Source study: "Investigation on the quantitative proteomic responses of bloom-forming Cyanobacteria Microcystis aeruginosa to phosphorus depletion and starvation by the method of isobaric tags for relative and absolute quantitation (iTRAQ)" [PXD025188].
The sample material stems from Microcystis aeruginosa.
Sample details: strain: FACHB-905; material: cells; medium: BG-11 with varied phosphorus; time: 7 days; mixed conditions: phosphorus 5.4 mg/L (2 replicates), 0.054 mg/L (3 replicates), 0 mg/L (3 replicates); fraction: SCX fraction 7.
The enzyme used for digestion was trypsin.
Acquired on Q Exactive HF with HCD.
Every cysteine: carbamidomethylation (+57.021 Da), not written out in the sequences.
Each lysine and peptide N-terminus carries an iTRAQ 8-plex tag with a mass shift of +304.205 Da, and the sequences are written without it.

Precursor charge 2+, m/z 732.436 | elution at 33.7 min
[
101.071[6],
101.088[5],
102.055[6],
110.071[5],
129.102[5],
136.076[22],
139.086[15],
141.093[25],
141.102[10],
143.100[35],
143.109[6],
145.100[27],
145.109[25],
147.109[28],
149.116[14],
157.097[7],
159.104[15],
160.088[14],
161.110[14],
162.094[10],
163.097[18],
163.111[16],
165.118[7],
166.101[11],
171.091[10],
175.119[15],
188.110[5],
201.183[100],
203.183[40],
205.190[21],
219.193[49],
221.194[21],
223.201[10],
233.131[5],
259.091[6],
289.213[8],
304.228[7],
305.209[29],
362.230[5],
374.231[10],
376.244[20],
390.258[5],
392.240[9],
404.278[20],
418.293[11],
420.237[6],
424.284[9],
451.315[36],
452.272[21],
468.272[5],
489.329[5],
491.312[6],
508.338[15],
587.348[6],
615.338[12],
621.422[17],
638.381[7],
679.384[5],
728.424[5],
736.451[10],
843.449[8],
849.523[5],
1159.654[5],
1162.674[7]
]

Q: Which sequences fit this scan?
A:
* FYLDLGK	confident, 99%

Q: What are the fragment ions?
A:
451.32,y1
305.21,cleaved tag
136.08,Y immonium
452.27,b1
621.42,y3
508.34,y2
615.34,b2
736.45,y4
424.28,a1
843.45,b4
491.31,y2-NH3
587.35,a2
728.42,b3
849.52,y5

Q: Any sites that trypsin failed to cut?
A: Missed sites: 0.

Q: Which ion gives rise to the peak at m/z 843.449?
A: The peak at m/z 843.449 belongs to b4, i.e. the first 4 residues (FYLD), charge 1+.